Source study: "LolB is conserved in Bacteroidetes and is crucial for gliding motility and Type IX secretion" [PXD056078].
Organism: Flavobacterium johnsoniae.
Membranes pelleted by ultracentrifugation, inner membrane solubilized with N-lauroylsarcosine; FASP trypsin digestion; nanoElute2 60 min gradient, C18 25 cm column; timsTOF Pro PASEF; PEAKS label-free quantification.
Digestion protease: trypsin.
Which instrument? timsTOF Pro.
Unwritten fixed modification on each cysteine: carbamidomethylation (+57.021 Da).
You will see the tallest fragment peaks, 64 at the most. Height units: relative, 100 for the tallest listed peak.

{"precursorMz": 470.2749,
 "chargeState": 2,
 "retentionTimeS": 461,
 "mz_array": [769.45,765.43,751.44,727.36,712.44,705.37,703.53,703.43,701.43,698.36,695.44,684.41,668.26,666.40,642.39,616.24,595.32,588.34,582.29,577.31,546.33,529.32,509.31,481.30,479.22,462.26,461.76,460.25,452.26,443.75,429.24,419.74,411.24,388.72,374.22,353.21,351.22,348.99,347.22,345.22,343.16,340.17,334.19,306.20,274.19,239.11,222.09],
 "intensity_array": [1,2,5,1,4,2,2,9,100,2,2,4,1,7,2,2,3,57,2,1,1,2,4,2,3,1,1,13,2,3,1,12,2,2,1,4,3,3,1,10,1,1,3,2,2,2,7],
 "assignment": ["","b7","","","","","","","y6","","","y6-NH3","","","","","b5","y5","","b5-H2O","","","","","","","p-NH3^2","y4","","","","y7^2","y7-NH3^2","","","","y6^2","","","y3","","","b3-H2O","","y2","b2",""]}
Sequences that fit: {"THLKDAVR": 0.99}
Elemental formula: C40H70N14O12
Precursor mass error: +5.8 ppm
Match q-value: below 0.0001
Protein match: Acetyl-coenzyme A carboxylase carboxyl transferase subunit beta (accD, A5FJY2)
Location: 103-110
Neutral mass: 938.535 Da
Stretches of unproven order: none